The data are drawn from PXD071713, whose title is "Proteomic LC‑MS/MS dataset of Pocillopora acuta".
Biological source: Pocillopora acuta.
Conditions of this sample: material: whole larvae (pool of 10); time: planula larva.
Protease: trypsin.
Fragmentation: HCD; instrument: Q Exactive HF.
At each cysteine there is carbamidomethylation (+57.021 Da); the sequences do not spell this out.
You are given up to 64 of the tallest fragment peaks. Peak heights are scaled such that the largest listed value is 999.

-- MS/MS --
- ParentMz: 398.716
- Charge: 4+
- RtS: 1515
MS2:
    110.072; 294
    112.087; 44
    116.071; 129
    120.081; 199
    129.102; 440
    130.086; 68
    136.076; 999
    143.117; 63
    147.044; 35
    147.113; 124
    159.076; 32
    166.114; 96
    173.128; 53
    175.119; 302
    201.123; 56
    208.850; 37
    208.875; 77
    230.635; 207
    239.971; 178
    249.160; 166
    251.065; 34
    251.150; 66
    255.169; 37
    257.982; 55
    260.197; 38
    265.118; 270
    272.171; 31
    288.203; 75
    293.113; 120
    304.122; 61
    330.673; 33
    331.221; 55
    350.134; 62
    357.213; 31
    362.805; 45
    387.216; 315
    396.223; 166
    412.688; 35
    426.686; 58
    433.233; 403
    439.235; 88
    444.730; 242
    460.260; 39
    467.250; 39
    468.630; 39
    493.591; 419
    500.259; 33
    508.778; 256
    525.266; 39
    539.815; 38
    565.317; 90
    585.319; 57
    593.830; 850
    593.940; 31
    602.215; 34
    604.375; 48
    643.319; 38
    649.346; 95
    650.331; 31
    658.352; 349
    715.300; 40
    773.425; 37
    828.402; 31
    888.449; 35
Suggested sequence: LYEGLKDLAEERR, near certain, 99%
Modified residues: none | Calculated monoisotopic mass: 1590.8366 Da | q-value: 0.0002 | Measured neutral mass: 1590.835 Da
Ion assignments: 175.12 y1, 331.22 y2, 166.11 y2 2+, 460.26 y3, 230.64 y3 2+, 330.67 y5 2+, 773.43 y6, 387.22 y6 2+, 888.45 y7, 444.73 y7 2+, 508.78 y8 2+, 565.32 y9 2+, 593.83 y10 2+, 396.22 y10 3+, 658.35 y11 2+, 439.24 y11 3+, 493.59 y12 3+, 643.32 y5-NH3, 500.26 y8-NH3 2+, 585.32 y10-NH3 2+, 649.35 y11-H2O 2+, 249.16 a2, 265.12 int(YE-CO), 293.11 int(YE), 350.13 int(YEG), 357.21 int(LKD), 112.09 immonium R-NH3, 136.08 immonium Y